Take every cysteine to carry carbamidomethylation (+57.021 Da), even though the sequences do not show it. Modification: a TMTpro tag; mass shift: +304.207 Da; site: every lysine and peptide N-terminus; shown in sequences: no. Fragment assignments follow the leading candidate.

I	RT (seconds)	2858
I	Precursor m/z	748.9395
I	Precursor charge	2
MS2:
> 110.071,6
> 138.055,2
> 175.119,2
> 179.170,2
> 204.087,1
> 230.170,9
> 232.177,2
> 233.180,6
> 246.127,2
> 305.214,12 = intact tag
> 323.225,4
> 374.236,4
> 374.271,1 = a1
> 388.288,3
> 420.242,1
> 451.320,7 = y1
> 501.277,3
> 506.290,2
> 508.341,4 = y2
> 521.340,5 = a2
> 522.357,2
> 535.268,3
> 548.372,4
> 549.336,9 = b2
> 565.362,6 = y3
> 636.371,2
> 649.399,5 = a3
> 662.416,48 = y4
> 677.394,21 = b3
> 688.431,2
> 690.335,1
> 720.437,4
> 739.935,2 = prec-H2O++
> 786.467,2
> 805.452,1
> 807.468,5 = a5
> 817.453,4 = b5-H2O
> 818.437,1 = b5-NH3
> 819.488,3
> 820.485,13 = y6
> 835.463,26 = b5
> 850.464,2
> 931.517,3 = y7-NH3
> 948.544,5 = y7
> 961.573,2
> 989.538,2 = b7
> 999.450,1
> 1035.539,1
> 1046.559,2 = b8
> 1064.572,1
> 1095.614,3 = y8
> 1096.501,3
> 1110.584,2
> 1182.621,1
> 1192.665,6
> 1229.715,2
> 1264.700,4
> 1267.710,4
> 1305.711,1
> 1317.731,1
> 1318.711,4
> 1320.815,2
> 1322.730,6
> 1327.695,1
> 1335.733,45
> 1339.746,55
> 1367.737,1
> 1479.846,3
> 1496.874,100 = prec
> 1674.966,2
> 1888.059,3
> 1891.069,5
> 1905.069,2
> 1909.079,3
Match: PFQASPGGK [99%]
PTMs: only the fixed ones
Chemical formula: C56[13C]14H111N13[15N]4O18
Calculated mass: 1495.8644 Da
Matched intensity: 54%
Taxon: Rattus norvegicus
Observed mass: 1495.864 Da
Peptide ends: one end was not made by the enzyme
Order not shown by the fragments: A4-S5

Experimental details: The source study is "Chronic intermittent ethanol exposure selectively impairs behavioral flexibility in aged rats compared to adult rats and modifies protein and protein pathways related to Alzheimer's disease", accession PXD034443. The sample material stems from Rattus norvegicus. Digestion: trypsin. Instrument of acquisition: Q Exactive HF.